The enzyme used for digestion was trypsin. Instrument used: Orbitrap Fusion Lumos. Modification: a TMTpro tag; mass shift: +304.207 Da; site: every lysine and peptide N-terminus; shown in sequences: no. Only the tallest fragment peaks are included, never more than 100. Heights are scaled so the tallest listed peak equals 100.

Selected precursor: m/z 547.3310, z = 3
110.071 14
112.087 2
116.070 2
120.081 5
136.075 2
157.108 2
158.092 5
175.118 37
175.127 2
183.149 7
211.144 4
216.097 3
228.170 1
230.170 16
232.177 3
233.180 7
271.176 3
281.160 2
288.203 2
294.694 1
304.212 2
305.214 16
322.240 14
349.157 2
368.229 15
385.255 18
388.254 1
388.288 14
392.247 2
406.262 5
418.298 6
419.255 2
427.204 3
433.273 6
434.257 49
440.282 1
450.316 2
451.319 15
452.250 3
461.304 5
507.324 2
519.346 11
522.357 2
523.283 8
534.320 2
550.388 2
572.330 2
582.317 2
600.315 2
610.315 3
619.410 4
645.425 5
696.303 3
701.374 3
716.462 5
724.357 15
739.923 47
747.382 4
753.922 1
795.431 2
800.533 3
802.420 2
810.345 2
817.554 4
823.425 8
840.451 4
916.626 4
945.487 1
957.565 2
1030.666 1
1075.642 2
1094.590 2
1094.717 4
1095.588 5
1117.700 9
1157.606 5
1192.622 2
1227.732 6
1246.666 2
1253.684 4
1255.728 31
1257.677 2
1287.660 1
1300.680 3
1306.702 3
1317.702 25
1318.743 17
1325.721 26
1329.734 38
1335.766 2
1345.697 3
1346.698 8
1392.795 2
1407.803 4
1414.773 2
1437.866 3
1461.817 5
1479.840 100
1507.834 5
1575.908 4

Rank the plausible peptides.
1) W(+31.99)SNVKPIR, probability 90%

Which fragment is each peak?
y1 (175.118) | b5 (1255.728) | y3 (385.255) | whole tag (305.214) | b3 (724.357) | y3-NH3 (368.229) | y7 (1117.700) | b1 (523.283) | b4 (823.425) | a5 (1227.732) | y1-NH3 (158.092) | y5 (916.626) | y4 (817.554) | y2-NH3 (271.176) | b2 (610.315) | y4-NH3 (800.533) | y2 (288.203) | y6-NH3++ (507.324) | y1-H2O (157.108) | a4 (795.431) | a2 (582.317) | b6-NH3 (1335.766) | imm. R-NH3 (112.087) | y6 (1030.666)